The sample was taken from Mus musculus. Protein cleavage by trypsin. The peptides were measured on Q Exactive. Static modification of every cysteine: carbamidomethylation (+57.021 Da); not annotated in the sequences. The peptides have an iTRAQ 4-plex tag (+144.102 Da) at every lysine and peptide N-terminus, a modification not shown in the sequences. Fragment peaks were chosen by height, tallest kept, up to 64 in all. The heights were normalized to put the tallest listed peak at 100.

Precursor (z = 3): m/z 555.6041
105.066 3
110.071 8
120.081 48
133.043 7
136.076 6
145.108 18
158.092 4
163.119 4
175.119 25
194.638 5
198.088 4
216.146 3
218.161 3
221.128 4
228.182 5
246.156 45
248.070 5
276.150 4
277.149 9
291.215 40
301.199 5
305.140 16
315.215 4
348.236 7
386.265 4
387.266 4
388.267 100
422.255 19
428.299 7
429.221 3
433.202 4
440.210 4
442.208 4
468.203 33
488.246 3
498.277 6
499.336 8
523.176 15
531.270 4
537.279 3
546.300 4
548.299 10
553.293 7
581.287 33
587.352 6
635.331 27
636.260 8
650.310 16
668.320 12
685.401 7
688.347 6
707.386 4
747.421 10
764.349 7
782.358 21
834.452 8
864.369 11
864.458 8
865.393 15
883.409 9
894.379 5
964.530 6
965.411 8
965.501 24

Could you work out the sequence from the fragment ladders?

Precursor at m/z 555.6041 and 3+, hence neutral mass 1663.790 Da.

The y ions, taken from the C-terminus, build up from water plus a proton (19.018):
y1 291.215: +272.197 = K(+144.10)
y2 388.267: +97.052 = P
y3 548.299: +160.032 = C(+57.02)
y4 635.331: +87.032 = S
Intact peptide (MH+) less the final y ion: 1029.47 = a gap, not read here

From a start of one proton (1.007), the b ions read from the N-terminal end:
b1 305.140: +304.133 = C(+57.02) with the terminal +144.10
b2 468.203: +163.063 = Y
b3 581.287: +113.084 = L/I
b4 668.320: +87.033 = S
b5 782.358: +114.038 = N
b6 883.409: +101.051 = T

Given the precursor mass, the b ion at 883.409 and the y ion at 635.331 break bonds that are 147.07 apart: F

Assigned peptide CYISNTFSCPK, theoretical mass 1663.794 Da. Caveat: nothing in these steps tells L from I.

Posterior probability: 99%
What each peak is: imm F = 120.08, imm C(cam) = 133.04, imm Y = 136.08, cleaved tag = 145.11, y_2++ = 194.64, internal SC = 248.07, y_1 = 291.22, b_1 = 305.14, y_2 = 388.27, a_2 = 440.21, b_2 = 468.20, y_3-NH3 = 531.27, y_3 = 548.30, a_3 = 553.29, b_3 = 581.29, y_4 = 635.33, b_4-H2O = 650.31, b_4 = 668.32, b_5-H2O = 764.35, b_5 = 782.36, b_6-H2O = 865.39, b_6 = 883.41